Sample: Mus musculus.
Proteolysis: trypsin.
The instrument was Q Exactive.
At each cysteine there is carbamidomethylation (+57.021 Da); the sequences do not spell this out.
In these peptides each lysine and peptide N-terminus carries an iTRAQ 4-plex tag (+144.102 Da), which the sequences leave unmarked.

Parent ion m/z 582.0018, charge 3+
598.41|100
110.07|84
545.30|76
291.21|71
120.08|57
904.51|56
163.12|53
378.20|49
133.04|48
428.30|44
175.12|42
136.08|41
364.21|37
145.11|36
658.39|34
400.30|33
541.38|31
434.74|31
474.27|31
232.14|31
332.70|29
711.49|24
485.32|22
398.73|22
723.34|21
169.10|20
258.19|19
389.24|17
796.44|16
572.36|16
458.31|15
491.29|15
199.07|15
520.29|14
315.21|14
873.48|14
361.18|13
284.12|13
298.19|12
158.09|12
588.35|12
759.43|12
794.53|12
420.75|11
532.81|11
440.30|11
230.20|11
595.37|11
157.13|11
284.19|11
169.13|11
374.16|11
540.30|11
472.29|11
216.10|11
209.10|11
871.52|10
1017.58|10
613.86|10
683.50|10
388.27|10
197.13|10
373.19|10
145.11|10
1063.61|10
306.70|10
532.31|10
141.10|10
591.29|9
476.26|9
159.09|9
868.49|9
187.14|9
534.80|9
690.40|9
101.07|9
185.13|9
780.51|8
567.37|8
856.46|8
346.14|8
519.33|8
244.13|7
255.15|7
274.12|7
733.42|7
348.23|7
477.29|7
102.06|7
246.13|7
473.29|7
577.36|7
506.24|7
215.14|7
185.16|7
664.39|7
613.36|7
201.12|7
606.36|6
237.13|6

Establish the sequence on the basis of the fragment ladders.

The precursor sits at m/z 582.0018 with charge 3+, so the neutral mass is 1742.984 Da.

y ions in order from the C-terminus, measured from water plus a proton (19.018):
y1 175.12: +156.10 = R
y2 232.14: +57.02 = G
y3 361.18: +129.04 = E
y4 474.27: +113.09 = L/I
y5 545.30: +71.03 = A
y6 658.39: +113.09 = L/I
y7 759.43: +101.04 = T
y8 873.48: +114.05 = N
Step from the last y ion to MH+: 870.51 = unidentified residues

b ions in order from the N-terminus, measured from a proton (1.007):
b1 258.19: +257.18 = L/I with the terminal +144.10
b2 315.21: +57.02 = G
b3 428.30: +113.09 = L/I
b4 541.38: +113.08 = L/I
b5 598.41: +57.03 = G
b6 711.49: +113.08 = L/I
b7 871.52: +160.03 = C(+57.02)

Answer: the peptide is LGILGLCNTLAIEGR, with calculated mass 1742.983 Da. These steps cannot tell L from I.

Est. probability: 99%
Assignments: 175.12: y1 | 232.14: y2 | 361.18: y3 | 474.27: y4 | 545.30: y5 | 658.39: y6 | 759.43: y7 | 873.48: y8 | 258.19: b1 | 315.21: b2 | 428.30: b3 | 541.38: b4 | 598.41: b5 | 711.49: b6 | 871.52: b7 | 158.09: y1-NH3 | 856.46: y8-NH3 | 230.20: a1 | 400.30: a3 | 683.50: a6 | 102.06: imm. E | 133.04: imm. C(cam) | 145.11: whole tag